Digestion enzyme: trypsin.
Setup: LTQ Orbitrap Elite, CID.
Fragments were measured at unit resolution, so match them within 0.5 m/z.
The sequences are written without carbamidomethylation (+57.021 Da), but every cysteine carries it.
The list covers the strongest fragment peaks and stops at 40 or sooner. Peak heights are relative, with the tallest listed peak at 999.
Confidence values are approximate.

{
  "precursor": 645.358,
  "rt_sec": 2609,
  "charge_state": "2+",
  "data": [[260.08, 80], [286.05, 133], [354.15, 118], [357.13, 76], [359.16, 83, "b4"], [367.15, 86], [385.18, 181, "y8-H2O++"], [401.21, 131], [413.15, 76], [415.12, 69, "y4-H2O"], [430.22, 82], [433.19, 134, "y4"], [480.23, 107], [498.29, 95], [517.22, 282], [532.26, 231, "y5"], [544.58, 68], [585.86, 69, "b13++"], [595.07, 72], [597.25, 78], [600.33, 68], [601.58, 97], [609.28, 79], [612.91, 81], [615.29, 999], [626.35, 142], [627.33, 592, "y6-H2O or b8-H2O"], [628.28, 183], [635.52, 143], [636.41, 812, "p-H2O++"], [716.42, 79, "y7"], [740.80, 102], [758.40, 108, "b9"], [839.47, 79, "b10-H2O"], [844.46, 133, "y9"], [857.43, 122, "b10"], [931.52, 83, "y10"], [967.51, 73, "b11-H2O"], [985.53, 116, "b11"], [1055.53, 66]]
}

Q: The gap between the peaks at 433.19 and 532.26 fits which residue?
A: Difference 99.07, in line with valine (V) (residue mass 99.07).

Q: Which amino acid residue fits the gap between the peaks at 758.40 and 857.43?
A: The separation is 99.03, consistent with valine (V) at residue mass 99.07.

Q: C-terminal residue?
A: That is threonine (T).

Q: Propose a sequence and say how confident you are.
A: IGTSSGAAIVQGKT [0.99]

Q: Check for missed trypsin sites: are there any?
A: After K13; 1 in total.

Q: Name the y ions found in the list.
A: y4, y5, y7, y9 and y10.

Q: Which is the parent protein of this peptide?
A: Deoxyribose-phosphate aldolase (deoC, A0A7W0BWK2), residues 205 to 218.